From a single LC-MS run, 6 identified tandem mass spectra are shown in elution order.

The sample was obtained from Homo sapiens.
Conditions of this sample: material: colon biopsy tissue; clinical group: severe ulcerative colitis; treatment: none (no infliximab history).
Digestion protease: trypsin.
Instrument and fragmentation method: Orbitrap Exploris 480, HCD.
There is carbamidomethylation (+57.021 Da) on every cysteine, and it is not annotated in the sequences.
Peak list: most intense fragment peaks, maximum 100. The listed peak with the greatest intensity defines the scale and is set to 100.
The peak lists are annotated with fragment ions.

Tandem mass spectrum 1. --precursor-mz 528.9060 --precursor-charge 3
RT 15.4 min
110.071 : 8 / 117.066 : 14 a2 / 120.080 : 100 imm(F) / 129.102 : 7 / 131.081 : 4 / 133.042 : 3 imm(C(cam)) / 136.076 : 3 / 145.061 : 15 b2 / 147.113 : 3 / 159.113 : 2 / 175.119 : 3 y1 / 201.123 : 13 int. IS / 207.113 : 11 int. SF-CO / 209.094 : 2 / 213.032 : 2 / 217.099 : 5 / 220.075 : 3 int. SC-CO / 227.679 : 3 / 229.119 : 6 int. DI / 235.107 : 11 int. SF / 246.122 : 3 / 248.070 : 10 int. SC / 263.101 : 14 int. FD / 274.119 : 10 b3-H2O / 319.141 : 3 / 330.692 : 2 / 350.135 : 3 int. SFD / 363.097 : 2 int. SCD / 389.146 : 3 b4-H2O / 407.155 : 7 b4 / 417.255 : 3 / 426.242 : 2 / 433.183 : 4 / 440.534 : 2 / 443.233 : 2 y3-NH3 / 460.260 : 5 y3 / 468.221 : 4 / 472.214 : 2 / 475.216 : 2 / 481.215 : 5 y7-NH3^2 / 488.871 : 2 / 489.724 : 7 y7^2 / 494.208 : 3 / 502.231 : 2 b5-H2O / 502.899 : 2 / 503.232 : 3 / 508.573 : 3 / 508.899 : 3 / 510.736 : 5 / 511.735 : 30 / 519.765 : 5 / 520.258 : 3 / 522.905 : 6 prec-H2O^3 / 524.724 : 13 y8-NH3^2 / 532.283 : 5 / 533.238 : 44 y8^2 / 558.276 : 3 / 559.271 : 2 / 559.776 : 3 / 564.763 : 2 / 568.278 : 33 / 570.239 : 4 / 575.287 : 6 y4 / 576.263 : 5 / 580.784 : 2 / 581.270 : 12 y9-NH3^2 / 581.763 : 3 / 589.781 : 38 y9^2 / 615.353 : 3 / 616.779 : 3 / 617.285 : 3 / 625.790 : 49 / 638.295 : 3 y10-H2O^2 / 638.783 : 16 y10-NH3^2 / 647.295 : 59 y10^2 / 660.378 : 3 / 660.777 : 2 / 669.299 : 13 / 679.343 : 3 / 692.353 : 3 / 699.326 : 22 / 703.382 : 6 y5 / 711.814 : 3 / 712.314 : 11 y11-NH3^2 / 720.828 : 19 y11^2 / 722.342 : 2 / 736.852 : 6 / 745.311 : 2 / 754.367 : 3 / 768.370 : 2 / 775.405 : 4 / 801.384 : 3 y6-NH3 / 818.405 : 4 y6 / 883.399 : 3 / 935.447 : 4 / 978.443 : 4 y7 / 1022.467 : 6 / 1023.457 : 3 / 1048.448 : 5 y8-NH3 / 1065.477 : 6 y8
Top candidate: GSFDISCDKDNK[Carbamyl]R
Chance of being right: 85%

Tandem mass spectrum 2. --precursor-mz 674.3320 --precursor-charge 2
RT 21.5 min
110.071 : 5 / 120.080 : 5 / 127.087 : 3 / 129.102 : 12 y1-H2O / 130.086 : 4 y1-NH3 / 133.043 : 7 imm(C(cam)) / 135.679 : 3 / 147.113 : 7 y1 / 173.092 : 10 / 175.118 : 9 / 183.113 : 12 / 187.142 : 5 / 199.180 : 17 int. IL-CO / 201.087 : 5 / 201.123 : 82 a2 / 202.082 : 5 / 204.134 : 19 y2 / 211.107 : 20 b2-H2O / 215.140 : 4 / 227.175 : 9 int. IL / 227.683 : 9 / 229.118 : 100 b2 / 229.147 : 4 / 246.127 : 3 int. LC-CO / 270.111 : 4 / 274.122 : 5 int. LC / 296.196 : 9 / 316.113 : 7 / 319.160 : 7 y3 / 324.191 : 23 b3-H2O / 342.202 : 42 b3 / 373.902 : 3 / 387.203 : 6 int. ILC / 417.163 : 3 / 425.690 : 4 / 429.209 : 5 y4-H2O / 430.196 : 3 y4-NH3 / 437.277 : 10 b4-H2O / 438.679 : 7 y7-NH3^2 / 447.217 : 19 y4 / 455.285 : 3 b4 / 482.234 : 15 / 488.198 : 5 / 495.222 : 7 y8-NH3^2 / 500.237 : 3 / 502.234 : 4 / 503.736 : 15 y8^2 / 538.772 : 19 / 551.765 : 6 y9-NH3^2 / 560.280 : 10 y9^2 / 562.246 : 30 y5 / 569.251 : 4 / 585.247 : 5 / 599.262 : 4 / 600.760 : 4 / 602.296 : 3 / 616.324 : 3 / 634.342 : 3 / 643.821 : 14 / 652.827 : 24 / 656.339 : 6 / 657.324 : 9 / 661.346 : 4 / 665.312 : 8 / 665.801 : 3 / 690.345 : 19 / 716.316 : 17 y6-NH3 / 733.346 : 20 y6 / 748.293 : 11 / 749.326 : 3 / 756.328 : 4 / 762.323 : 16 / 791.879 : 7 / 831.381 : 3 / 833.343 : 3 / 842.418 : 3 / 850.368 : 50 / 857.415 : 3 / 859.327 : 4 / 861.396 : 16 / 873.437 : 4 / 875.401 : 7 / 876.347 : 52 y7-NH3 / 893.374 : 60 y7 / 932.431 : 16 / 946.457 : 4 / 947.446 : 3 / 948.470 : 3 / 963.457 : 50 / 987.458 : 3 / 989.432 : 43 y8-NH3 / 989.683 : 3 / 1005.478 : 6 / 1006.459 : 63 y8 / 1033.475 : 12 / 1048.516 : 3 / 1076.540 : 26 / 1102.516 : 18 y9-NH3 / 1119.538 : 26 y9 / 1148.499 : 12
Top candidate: EVILCK[Carbamyl]DQDGK
Chance of being right: 90%

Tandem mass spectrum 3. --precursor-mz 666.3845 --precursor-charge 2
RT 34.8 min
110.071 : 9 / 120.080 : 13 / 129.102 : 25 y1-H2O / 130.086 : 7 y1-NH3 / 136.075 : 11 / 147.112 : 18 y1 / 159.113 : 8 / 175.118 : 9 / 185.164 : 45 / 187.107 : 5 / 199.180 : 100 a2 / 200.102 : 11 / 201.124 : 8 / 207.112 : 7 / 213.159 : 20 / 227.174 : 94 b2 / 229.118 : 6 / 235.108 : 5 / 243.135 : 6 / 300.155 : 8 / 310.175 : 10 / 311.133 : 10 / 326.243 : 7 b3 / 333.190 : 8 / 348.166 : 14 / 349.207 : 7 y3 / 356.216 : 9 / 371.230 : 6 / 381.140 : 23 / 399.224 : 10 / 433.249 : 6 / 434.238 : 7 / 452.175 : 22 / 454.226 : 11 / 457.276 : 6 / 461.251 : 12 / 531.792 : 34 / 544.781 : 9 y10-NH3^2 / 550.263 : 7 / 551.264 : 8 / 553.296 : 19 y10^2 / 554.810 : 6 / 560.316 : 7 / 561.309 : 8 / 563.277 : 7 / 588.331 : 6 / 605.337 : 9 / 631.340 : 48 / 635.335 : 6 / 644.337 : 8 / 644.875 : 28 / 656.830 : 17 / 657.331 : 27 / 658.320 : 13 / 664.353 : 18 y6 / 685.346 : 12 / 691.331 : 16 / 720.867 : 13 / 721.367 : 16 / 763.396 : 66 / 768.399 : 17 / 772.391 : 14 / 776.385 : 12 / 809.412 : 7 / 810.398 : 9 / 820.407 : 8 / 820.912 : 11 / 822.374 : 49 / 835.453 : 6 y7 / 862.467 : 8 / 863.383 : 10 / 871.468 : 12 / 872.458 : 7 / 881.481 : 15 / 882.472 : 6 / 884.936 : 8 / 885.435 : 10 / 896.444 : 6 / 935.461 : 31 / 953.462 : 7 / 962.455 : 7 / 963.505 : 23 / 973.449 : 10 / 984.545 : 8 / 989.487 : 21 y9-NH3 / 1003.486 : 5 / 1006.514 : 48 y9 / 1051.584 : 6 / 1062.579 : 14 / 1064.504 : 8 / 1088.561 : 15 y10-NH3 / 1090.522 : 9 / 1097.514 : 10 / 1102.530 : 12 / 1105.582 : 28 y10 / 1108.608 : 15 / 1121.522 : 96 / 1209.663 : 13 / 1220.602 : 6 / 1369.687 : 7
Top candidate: LLVGNK[Carbamyl]SDLTTK
Chance of being right: 90%

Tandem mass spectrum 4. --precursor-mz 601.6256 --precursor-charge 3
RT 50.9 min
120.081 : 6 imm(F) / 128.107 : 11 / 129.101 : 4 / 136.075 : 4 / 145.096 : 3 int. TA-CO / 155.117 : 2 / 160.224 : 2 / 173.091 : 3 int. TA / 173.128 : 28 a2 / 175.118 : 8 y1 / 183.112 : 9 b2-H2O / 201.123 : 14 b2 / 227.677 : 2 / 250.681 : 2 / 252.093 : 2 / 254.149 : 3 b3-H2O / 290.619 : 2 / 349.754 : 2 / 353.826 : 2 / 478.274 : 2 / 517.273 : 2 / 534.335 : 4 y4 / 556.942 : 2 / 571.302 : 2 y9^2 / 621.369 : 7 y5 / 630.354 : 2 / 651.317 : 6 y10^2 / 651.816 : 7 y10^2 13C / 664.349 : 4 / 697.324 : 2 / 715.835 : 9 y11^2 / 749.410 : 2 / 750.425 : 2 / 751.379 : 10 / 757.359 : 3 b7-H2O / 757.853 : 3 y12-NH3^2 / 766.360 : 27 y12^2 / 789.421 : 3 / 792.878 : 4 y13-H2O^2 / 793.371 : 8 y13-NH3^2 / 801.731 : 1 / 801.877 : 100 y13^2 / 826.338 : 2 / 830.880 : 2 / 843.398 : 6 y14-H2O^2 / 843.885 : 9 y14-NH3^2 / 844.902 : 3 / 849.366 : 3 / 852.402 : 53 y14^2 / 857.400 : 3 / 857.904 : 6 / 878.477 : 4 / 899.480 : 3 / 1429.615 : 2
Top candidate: VTATECIQEQSFVIR, carrying a sodium ion in place of a proton (+21.982 Da) at an undetermined site
Chance of being right: 90%

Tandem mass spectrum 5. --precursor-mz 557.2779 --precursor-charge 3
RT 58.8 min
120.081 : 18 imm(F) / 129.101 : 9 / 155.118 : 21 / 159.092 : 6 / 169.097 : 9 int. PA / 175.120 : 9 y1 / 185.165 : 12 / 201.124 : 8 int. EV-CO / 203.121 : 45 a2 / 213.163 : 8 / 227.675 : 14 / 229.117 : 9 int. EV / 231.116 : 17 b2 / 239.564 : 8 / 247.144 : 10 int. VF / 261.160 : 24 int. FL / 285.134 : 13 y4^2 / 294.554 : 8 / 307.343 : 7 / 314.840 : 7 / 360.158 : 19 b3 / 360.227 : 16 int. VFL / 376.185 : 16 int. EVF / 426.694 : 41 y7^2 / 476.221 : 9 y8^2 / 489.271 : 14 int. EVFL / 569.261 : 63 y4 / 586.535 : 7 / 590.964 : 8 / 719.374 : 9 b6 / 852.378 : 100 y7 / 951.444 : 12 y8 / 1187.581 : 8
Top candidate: VMEVFLVPADPHCR
Chance of being right: 90%

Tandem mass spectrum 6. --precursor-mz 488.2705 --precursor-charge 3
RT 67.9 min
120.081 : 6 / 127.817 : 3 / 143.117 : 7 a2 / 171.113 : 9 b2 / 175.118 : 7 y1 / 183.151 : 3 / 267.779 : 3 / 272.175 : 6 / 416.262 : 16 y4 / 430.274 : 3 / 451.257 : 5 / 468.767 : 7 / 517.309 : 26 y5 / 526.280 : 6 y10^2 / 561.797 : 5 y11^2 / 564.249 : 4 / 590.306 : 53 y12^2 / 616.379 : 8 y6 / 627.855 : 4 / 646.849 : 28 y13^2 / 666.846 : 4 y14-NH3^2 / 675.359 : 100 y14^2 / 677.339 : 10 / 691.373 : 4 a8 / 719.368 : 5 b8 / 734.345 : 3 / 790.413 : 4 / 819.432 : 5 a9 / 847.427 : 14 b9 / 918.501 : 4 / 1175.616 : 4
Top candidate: LGLGADVAQVTGALR and a sodium ion in place of a proton (+21.982 Da), position not fixed by the fragments
Chance of being right: 90%